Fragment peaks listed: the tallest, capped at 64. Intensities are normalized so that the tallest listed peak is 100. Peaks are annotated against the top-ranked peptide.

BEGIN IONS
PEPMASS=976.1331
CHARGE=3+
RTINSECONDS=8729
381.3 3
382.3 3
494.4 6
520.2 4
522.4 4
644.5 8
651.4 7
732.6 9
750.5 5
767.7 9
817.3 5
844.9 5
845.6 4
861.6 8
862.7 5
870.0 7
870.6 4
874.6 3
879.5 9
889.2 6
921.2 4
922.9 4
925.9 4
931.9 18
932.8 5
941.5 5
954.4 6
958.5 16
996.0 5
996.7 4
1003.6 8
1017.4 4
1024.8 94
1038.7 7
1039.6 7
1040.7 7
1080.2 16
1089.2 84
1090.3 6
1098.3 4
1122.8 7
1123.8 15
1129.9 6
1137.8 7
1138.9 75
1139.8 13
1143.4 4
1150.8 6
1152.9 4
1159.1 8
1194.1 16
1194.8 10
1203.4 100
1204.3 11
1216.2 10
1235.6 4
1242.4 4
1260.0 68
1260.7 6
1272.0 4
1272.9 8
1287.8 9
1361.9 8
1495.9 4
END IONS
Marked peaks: 732.6 [y6], 845.6 [y7], 1003.6 [y9], 1150.8 [y10], 1287.8 [y11], 644.5 [y11²⁺], 767.7 [y13²⁺], 817.3 [y14²⁺], 874.6 [y15²⁺], 931.9 [y16²⁺], 1024.8 [y18²⁺], 1089.2 [y19²⁺], 1138.9 [y20²⁺], 1203.4 [y21²⁺], 1260.0 [y22²⁺], 1361.9 [y24²⁺], 522.4 [b5], 651.4 [b6], 750.5 [b7], 879.5 [b8], 1098.3 [b20²⁺], 1080.2 [y19-H2O²⁺], 1194.1 [y21-H2O²⁺], 861.6 [b8-H2O], 862.7 [b8-H2O 13C]
Best match: GFGFIEVEGENDVFVHFSAINQDGYK[Label:13C(6)15N(2)]
Reliability: secure, 99%
Elemental formula: C128[13C]6H188N30[15N]2O42; Theoretical neutral mass: 2925.3701 Da; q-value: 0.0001; Protein match: Cold shock protein CspA (cspA, Q7A2R8)

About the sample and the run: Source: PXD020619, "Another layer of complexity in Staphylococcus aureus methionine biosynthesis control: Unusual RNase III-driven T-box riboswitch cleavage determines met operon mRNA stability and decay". Sampled organism(s): Staphylococcus aureus subsp. aureus str. Newman. Proteolytic enzyme: trypsin. Fragmentation = CID. Low-resolution MS/MS; allow 0.5 m/z on fragment masses.